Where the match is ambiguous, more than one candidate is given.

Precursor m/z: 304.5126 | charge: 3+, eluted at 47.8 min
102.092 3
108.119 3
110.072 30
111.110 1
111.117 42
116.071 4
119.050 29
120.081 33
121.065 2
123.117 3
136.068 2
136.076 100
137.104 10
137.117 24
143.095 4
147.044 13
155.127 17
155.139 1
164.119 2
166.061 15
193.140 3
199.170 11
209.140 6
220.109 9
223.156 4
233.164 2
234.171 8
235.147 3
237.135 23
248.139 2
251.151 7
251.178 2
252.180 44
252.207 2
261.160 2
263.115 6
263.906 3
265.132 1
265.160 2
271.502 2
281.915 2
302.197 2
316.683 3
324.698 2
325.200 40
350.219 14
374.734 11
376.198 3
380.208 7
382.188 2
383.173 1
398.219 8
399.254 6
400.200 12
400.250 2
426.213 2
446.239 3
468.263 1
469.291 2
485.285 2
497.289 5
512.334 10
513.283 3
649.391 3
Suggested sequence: YVHLFPK(+8)
Estimated probability: 99%
Modified residues: a heavy SILAC label on K7
Chemical formula: C40[13C]6H66N8[15N]2O9
Monoisotopic mass: 910.5156 Da
Mass error: +0.4 ppm
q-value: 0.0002
Protein's organism: Homo sapiens
Stretches of unproven order: none
Interpreted peaks:
| m/z | ion |
|---|---|
| 136.076 | Imm-Y |
| 252.180 | y_2 |
| 325.200 | y_5^2 |
| 120.081 | Imm-F |
| 110.072 | Imm-H |
| 137.117 | y_1-H2O |
| 237.135 | internal-VH |
| 155.127 | y_1 |
| 350.219 | internal-VHL |
| 400.200 | b_3 |
| 374.734 | y_6^2 |
| 512.334 | y_4 |
| 234.171 | y_2-H2O |
| 398.219 | internal-HLF |
| 251.151 | internal-HL |
| 399.254 | y_3 |
| 209.140 | internal-VH-CO |
| 497.289 | internal-VHLF |
| 223.156 | internal-HL-CO |
| 235.147 | a_2 |
| 316.683 | y_5-NH3^2 |
| 649.391 | y_5 |
| 513.283 | b_4 |
| 382.188 | b_3-H2O |
| 248.139 | b_4-H2O^2 |
| 485.285 | a_4 |
| 261.160 | internal-LF |
| 233.164 | internal-LF-CO |

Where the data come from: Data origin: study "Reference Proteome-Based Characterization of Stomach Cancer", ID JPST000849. Taxon: Homo sapiens. Recorded for this sample: strain: SNU-1; material: cells; health: stomach cancer; fraction: fraction 7. The digestion used trypsin. Instrument: Q Exactive (fragmentation by HCD).